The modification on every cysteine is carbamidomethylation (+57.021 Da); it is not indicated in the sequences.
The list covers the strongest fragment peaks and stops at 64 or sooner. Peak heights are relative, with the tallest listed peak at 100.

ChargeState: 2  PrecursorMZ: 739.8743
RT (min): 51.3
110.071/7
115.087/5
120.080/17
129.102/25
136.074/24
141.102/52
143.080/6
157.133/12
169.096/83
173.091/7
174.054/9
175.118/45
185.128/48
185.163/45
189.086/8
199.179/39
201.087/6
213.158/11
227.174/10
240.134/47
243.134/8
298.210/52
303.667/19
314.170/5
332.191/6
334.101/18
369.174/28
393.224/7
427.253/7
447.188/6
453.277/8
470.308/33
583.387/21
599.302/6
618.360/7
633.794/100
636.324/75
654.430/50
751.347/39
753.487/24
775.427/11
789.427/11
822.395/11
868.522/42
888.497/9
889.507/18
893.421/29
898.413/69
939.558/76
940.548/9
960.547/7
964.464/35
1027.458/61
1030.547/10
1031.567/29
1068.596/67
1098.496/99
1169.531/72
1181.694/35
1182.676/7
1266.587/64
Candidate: VLPAAEFDGWFAR
Chance of being right: 98%
Mods: none
Chemical formula: C71H99N17O18
Precursor error: -0.9 ppm
Share of listed intensity explained: 43%
Bond coverage: 9 of 12
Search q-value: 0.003
Order not shown by the fragments: V1-L2, G9-W10, F11-A12
Fragment assignments:
110.071/7 = ?
115.087/5 = ?
120.080/17 = immonium F
129.102/25 = ?
136.074/24 = ?
141.102/52 = ?
143.080/6 = ?
157.133/12 = ?
169.096/83 = ?
173.091/7 = ?
174.054/9 = ?
175.118/45 = y1
185.128/48 = ?
185.163/45 = a2
189.086/8 = ?
199.179/39 = ?
201.087/6 = ?
213.158/11 = b2
227.174/10 = ?
240.134/47 = PAA internal
243.134/8 = ?
298.210/52 = ?
303.667/19 = ?
314.170/5 = ?
332.191/6 = ?
334.101/18 = ?
369.174/28 = PAAE internal
393.224/7 = y3
427.253/7 = ?
447.188/6 = ?
453.277/8 = ?
470.308/33 = ?
583.387/21 = ?
599.302/6 = ?
618.360/7 = ?
633.794/100 = y11^2
636.324/75 = y5
654.430/50 = ?
751.347/39 = y6
753.487/24 = ?
775.427/11 = ?
789.427/11 = ?
822.395/11 = ?
868.522/42 = ?
888.497/9 = ?
889.507/18 = ?
893.421/29 = ?
898.413/69 = y7
939.558/76 = ?
940.548/9 = ?
960.547/7 = ?
964.464/35 = ?
1027.458/61 = y8
1030.547/10 = ?
1031.567/29 = ?
1068.596/67 = ?
1098.496/99 = y9
1169.531/72 = y10
1181.694/35 = ?
1182.676/7 = ?
1266.587/64 = y11

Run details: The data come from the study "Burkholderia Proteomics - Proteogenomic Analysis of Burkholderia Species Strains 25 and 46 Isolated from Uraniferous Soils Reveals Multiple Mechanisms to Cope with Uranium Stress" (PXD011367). The material is from Burkholderia sp. H5.7(2011). Sample details: strain: SRS-46; genome: SAMN08567954; material: cells; treatment: uranyl nitrate; dose: 1000 µM uranium; time: 1 day; medium: 4 M medium with 0.04% yeast extract. The proteins were cleaved with trypsin. The instrument in this experiment was Q Exactive.